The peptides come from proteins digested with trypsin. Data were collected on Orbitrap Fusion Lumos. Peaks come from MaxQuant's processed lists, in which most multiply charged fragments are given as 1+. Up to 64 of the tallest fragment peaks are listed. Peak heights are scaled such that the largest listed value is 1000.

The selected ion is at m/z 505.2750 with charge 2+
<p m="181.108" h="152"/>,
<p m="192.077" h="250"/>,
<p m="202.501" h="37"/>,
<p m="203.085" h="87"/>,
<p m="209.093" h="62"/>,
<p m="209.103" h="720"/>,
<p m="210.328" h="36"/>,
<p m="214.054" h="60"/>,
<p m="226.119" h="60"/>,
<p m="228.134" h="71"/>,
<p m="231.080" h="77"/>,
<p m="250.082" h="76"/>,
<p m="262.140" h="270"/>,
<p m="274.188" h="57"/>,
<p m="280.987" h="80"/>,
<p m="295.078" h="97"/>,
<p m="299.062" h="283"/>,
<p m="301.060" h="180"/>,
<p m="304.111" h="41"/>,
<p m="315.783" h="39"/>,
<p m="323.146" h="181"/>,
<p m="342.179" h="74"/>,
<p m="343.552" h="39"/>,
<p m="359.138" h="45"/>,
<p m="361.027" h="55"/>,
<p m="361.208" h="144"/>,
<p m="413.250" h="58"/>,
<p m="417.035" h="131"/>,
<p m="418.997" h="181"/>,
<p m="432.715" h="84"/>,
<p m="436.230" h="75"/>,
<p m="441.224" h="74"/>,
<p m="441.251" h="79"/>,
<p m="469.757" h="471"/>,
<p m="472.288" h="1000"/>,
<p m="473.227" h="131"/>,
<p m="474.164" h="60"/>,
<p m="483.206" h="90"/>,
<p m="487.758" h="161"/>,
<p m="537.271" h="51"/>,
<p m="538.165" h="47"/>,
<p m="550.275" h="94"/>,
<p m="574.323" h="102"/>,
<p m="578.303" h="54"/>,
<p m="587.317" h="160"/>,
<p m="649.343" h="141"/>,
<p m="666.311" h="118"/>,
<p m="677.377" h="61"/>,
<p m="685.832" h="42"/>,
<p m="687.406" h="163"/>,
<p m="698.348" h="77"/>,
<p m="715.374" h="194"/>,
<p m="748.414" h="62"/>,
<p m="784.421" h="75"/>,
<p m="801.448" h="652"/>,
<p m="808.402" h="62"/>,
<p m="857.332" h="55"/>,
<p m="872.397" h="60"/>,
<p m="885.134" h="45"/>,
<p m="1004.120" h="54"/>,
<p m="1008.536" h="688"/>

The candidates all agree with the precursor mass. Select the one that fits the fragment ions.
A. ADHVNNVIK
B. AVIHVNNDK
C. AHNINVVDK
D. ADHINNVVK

Best fit: C

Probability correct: 99%
Fragment matches: 181.11 (a2), 209.10 (b2), 262.14 (y2), 323.15 (b3), 342.18 (int. NIN), 361.21 (y3), 436.23 (b4), 441.25 (int. NINV), 469.76 (y8++), 550.28 (b5), 574.32 (y5), 649.34 (b6), 687.41 (y6), 748.41 (b7), 784.42 (y7-NH3), 801.45 (y7)